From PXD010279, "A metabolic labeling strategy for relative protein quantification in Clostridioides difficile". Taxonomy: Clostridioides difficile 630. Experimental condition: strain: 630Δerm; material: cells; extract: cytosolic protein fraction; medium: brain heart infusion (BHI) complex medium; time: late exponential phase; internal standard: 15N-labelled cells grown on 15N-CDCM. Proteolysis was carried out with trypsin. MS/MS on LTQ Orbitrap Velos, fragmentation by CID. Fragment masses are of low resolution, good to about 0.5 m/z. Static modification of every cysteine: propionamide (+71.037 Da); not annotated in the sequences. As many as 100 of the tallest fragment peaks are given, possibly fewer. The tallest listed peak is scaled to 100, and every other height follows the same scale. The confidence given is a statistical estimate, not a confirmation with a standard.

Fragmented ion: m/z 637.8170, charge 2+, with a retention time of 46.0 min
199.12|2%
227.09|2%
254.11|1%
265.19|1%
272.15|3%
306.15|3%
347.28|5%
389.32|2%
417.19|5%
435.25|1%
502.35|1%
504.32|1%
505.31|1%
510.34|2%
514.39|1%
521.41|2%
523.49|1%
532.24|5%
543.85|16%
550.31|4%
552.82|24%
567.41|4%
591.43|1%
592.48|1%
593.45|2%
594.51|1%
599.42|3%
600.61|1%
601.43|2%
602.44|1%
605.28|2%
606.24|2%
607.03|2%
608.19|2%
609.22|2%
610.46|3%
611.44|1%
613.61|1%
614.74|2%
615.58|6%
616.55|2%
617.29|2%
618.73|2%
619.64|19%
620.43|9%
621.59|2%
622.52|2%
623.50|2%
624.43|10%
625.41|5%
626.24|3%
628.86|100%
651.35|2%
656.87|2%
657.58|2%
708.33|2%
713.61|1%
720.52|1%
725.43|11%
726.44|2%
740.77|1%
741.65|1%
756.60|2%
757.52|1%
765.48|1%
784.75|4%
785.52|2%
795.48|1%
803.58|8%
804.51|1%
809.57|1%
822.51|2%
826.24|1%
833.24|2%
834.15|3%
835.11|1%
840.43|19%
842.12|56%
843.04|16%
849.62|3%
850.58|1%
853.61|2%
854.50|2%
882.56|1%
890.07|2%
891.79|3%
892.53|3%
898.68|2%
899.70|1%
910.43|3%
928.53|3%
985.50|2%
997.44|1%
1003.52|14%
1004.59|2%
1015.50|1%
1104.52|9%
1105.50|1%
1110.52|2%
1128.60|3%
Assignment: GLTYDTGGYSLK (prob. 99%)
Modifications: none | Elemental formula: C57H87N13O20 | Calculated monoisotopic mass: 1273.6190 Da | Precursor error: +0.3 ppm | Cleavages seen: 9 of 11 | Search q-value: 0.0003 | Source protein: Probable cytosol aminopeptidase (pepA, Q18BF9) | Residues: 254-265 | Observed mass: 1273.619 Da | Order taken from the database: G1-L2, S10-L11
Fragment matches: 347.28: y3, 510.34: y4, 567.41: y5, 624.43: y6, 725.43: y7, 840.43: y8, 1003.52: y9, 1104.52: y10, 552.82: y10++, 272.15: b3, 928.53: b9, 1128.60: b11, 543.85: y10-H2O++, 417.19: b4-H2O, 532.24: b5-H2O, 910.43: b9-H2O, 628.86: precursor-H2O++, 726.44: y7 isotope, 1004.59: y9 isotope, 1105.50: y10 isotope